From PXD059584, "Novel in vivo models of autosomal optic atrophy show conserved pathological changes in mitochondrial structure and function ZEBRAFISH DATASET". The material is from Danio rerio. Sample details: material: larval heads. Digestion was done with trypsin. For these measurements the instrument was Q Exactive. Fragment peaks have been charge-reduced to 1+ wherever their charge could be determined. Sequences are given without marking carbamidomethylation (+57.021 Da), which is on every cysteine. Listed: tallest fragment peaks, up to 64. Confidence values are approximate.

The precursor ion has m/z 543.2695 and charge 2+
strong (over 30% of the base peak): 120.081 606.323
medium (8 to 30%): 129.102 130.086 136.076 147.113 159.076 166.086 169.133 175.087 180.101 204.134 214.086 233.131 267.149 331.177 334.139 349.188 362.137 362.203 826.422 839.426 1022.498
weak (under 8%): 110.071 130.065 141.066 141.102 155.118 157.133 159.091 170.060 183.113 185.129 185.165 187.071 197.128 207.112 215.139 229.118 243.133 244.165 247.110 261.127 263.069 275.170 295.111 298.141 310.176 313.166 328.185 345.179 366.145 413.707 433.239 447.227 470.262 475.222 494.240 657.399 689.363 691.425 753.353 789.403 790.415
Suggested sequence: VM[Oxidation]DLVYW[Oxidation]K
Match confidence: 70%
Assigned peaks:
- y2-H2O, 331.177
- Imm-Y, 136.076
- y1, 147.113
- y1-H2O, 129.102
- y1-NH3, 130.086
- y6, 839.426
- a3, 334.139
- b3, 362.137
- y2, 349.188
- b2-CH4SO, 183.113
- Imm-W, 159.091
- b4, 475.222
- b2, 247.110
- y3-H2O, 494.240
- b3-CH4SO, 298.141
- a4, 447.227